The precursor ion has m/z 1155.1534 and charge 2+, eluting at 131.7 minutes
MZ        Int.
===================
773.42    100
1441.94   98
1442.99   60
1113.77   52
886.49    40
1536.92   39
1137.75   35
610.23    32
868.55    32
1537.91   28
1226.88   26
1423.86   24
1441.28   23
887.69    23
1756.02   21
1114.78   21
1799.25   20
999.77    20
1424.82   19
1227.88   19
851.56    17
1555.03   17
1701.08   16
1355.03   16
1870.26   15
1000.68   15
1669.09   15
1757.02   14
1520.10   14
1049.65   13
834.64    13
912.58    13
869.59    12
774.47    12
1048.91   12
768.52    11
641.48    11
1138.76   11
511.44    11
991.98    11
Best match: VININSNISQLNLLYVQDIK[Label:13C(6)15N(2)] 99%
Mods: a heavy SILAC label on K20
Molecular formula: C97[13C]6H173N25[15N]2O32
Matched intensity: 84%
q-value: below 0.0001
From protein: 65 kDa membrane protein (NWMN_1872, A6QIG2)
Location: 444-463
Taxon: Staphylococcus aureus
Neutral mass: 2308.292 Da
Fragment assignments: {"511.44": "y4", "610.23": "y5", "641.48": "b6", "773.42": "y6", "774.47": "y6 13C", "851.56": "b8-NH3", "868.55": "b8", "869.59": "b8 13C", "886.49": "y7", "887.69": "y7 13C", "999.77": "y8", "1000.68": "y8 13C", "1113.77": "y9", "1114.78": "y9 13C", "1226.88": "y10", "1227.88": "y10 13C", "1355.03": "y11", "1423.86": "b13", "1424.82": "b13 13C", "1441.94": "y12", "1442.99": "y12 13C", "1520.10": "b14-NH3", "1536.92": "b14", "1537.91": "b14 13C", "1555.03": "y13", "1669.09": "y14", "1756.02": "y15", "1757.02": "y15 13C", "1799.25": "b16", "1870.26": "y16"}

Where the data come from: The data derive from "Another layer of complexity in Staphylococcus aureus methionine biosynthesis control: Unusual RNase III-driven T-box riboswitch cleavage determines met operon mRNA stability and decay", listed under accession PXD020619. Species: Staphylococcus aureus subsp. aureus str. Newman. The sample was digested using trypsin. Which fragmentation method? CID. Fragment m/z values are accurate only to about 0.5.